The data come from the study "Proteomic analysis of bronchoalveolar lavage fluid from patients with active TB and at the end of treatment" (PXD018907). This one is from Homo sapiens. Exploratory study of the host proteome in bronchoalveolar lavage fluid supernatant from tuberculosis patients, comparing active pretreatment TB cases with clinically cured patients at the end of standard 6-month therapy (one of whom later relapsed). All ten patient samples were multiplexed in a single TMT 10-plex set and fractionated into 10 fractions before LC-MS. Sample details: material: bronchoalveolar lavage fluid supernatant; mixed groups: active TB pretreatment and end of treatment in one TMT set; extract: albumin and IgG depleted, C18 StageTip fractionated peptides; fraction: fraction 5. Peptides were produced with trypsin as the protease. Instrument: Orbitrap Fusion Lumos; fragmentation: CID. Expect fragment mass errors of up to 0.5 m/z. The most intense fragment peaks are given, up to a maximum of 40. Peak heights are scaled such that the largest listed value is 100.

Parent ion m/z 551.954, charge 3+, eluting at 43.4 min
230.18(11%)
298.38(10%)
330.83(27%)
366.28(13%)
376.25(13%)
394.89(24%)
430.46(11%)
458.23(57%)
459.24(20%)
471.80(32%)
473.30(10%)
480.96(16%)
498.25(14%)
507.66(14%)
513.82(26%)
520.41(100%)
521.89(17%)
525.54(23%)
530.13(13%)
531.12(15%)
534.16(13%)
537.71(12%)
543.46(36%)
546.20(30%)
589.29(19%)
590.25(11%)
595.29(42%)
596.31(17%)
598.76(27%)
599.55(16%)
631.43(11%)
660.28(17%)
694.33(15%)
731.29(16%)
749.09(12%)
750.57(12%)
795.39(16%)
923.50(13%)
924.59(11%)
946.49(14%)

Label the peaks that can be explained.
458.23 y3 +PWR; 595.29 y4 +H; 694.33 y5 +V; 795.39 y6 +T; 923.50 y8 +GA; 498.25 y9^2 +A; 589.29 b3 +(tmt)-AC(cam)Q; 660.28 b4 +A; 731.29 b5 +A; 394.89 b6^2 +G; 430.46 b7^2 +A; 480.96 b8^2 +T; 598.76 b10^2 +VH; 471.80 b8-H2O^2; 546.20 precursor-H2O^3; 459.24 y3 isotope; 596.31 y4 isotope

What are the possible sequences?
(tmt)-AC(cam)QAAGATVHPWR (confidence 0.99)